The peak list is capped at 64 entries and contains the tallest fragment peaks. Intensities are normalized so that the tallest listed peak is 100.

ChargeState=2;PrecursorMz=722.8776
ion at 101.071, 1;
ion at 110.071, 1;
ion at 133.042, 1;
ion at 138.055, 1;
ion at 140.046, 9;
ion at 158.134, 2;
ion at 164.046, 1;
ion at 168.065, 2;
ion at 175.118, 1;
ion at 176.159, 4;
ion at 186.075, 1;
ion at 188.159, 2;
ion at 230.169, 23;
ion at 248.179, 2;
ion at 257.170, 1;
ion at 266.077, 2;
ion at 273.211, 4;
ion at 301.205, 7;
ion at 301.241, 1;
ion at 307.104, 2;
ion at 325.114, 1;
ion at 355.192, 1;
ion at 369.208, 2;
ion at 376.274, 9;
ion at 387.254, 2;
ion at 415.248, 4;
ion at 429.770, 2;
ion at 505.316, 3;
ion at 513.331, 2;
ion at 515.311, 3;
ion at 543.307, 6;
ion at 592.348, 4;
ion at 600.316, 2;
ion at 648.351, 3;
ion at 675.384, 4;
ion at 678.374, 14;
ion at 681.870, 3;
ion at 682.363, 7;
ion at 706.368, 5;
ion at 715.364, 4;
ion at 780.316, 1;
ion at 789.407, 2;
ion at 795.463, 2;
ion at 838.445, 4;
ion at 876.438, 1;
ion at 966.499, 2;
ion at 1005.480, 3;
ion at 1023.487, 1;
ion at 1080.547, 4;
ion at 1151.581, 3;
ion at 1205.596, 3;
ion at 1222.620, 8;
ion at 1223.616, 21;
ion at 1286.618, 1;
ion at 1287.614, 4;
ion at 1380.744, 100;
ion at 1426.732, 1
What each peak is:
m/z 376.274: y1
m/z 505.316: y2
m/z 592.348: y3
m/z 301.205: b1
m/z 415.248: b2
m/z 543.307: b3
m/z 706.368: b4
m/z 675.384: y4-CH4SO
m/z 838.445: y5-CH4SO
m/z 966.499: y6-CH4SO
m/z 1080.547: y7-CH4SO
m/z 789.407: b5-CH4SO
m/z 876.438: b6-CH4SO
m/z 1005.480: b7-CH4SO
m/z 273.211: a1
m/z 387.254: a2
m/z 515.311: a3
m/z 678.374: a4
m/z 101.071: imm. Q
m/z 230.169: tag ion
Putative peptide: [TMT6plex]-ANQYM[Oxidation]SEK[TMT6plex]
ID confidence: 0.99
Formula: C56[13C]8H103N13[15N]2O20S | Calculated monoisotopic mass: 1443.7434 Da | Precursor error: -1.9 ppm | Backbone bonds with an ion: 7 of 7 | Protein match: Endophilin-A (NEMVEDRAFT_v1g194841, A7SYP4) | Species: Nematostella vectensis | Order not fixed by the main ion series: none

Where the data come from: The biological material was derived from Nematostella vectensis. The sample: material: decellularized mesoglea (extracellular matrix). Protease used: trypsin. Instrument used: Q Exactive.